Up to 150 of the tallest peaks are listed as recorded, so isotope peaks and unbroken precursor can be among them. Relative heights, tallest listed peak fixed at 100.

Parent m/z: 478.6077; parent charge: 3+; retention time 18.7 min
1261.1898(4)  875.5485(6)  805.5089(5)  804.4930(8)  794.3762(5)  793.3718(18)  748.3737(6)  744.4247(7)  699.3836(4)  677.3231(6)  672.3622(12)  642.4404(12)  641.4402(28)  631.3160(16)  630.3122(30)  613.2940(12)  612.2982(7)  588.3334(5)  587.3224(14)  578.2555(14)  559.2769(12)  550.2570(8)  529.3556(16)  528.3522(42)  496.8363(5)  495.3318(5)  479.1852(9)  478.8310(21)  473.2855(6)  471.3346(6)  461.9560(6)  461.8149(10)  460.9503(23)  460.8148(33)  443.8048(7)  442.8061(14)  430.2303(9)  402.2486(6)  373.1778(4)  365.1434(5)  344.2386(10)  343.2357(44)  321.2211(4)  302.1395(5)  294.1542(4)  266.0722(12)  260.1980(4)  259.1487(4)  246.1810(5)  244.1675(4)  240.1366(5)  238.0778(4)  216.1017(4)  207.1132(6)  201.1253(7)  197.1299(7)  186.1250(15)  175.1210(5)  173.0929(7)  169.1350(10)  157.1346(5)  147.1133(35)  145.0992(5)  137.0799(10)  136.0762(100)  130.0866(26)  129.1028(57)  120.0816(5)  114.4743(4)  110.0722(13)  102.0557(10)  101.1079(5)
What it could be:
- KETAEAYLGKPVK	firm
Mods: none; Calculated monoisotopic mass: 1432.7926 Da; Mass error: +6.1 ppm; Explained intensity: 64%; Species: Saccharomyces cerevisiae; Neutral mass: 1432.801 Da; Residues the ladder does not order: K1-A4
Fragment ions:
136.0762 → immonium Y
129.1028 → y1-18
343.2357 → y3
528.3522 → y5
147.1133 → y1
630.3122 → b6
641.4402 → y6
130.0866 → y1-17
793.3718 → b7
529.3556 → y5 M+1
631.3160 → b6 M+1
186.1250 → internal GK
642.4404 → y6 M+1
613.2940 → b6-17
559.2769 → b5
169.1350 → internal PV-28
102.0557 → immonium E
137.0799 → immonium Y M+1
344.2386 → y3 M+1
430.2303 → b4
804.4930 → y7
612.2982 → b6-18
173.0929 → internal TA
197.1299 → internal PV
471.3346 → y4
875.5485 → y8
794.3762 → b7 M+1
246.1810 → y2
240.1366 → b2-18
145.0992 → internal TA-28
101.1079 → a1
321.2211 → y6^2

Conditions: Source organism: Saccharomyces cerevisiae. Percoll-gradient purified mitochondria from YPGlyA-grown cells, guanidine lysis, acetone precipitation, tryptic digestion; Evosep One with Orbitrap Exploris 480, DDA positive mode; searches include phosphoadenosine (HKSTY) and phosphorylation variable modifications. The digestion used trypsin. Ion dissociation was performed by HCD.